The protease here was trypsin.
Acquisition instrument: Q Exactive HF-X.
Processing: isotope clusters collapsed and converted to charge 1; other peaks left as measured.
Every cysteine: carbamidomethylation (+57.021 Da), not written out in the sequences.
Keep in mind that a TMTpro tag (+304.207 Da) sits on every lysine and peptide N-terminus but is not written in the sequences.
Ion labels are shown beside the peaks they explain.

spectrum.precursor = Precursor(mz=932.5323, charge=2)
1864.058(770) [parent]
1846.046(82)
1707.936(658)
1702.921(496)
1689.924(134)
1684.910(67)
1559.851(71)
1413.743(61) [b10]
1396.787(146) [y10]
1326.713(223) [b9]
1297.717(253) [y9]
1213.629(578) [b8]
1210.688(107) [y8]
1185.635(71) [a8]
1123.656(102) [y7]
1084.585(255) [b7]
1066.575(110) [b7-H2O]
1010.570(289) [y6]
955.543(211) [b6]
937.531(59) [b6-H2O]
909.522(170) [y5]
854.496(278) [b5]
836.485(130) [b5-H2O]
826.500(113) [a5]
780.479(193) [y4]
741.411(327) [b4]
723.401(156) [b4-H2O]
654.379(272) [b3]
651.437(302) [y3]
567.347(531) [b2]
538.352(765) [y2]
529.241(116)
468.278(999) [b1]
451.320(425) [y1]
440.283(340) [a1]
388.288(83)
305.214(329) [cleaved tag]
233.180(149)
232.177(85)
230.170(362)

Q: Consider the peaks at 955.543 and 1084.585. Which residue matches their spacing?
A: A difference of 129.042 is observed; it matches glutamate (E), residue mass 129.043.

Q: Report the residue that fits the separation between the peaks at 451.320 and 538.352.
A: Taking the difference yields 87.032, in agreement with serine (S), residue mass 87.032.

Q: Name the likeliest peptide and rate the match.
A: YVSSLTEEISK
Estimated confidence: very high

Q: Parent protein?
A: Protein ERGIC-53 (LMAN1, P49257), residues 362 to 372.

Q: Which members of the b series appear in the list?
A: b1, b2, b3, b4, b5, b6, b7, b8, b9 and b10.